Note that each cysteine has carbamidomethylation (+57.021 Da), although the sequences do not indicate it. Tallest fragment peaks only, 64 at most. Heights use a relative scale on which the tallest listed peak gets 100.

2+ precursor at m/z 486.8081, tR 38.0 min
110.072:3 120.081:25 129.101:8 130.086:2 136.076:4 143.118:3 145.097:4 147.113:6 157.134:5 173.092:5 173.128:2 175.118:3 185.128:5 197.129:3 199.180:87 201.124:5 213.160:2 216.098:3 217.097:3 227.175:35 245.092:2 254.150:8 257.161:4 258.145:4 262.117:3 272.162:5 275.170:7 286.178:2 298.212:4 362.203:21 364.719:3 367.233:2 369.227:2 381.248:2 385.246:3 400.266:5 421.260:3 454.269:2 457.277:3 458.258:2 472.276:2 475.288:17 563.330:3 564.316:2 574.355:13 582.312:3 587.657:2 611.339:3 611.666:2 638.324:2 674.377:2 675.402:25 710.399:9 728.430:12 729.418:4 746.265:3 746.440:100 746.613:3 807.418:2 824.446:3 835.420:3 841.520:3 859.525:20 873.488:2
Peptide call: LLATVLSQK
Assignment confidence: 0.99
Molecular formula: C44H81N11O13
Mass error: +0.1 ppm
Share of listed intensity explained: 81%
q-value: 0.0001
Precursor neutral mass: 971.602 Da
Stretches of unproven order: none
Marked peaks:
110.072 3 unknown
120.081 25 unknown
129.101 8 y1-H2O
130.086 2 y1-NH3
136.076 4 unknown
143.118 3 unknown
145.097 4 int(AT-CO)
147.113 6 y1
157.134 5 int(LA-CO)
173.092 5 int(AT)
173.128 2 int(TV-CO)
175.118 3 unknown
185.128 5 int(LA)
197.129 3 unknown
199.180 87 a2
201.124 5 int(TV)
213.160 2 int(VL)
216.098 3 int(SQ)
217.097 3 unknown
227.175 35 b2
245.092 2 unknown
254.150 8 int(ATV-H2O)
257.161 4 y2-H2O
258.145 4 y2-NH3
262.117 3 unknown
272.162 5 int(ATV)
275.170 7 y2
286.178 2 int(LAT)
298.212 4 b3
362.203 21 y3
364.719 3 y7-H2O++
367.233 2 unknown
369.227 2 unknown
381.248 2 b4-H2O
385.246 3 int(LATV)
400.266 5 unknown
421.260 3 y8-H2O++
454.269 2 unknown
457.277 3 y4-H2O
458.258 2 y4-NH3
472.276 2 unknown
475.288 17 y4
563.330 3 unknown
564.316 2 unknown
574.355 13 y5
582.312 3 unknown
587.657 2 unknown
611.339 3 unknown
611.666 2 unknown
638.324 2 unknown
674.377 2 unknown
675.402 25 y6
710.399 9 unknown
728.430 12 y7-H2O
729.418 4 y7-NH3
746.265 3 unknown
746.440 100 y7
746.613 3 unknown
807.418 2 unknown
824.446 3 unknown
835.420 3 unknown
841.520 3 y8-H2O
859.525 20 y8
873.488 2 unknown

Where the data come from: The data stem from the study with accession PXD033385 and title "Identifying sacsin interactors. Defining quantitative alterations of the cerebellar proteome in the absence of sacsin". The study covers Homo sapiens and Mus musculus. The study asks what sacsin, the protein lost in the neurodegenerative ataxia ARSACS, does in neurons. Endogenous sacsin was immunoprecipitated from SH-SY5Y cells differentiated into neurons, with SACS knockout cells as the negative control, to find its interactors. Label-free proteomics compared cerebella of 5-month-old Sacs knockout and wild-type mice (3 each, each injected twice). Mouse cerebellum lysed in 8 M urea, in-solution trypsin digestion, label-free nLC-ESI-MS/MS on Orbitrap Exploris 480; sacsin immunoprecipitation eluates from differentiated SH-SY5Y cells analysed on Q Exactive HF. The sample: strain: C57BL/6; material: cerebellum; genotype: Sacs knockout; extract: whole tissue lysate (8 M urea); method: Orbitrap Exploris 480. Proteins were subjected to digestion with trypsin. Fragmentation used: HCD.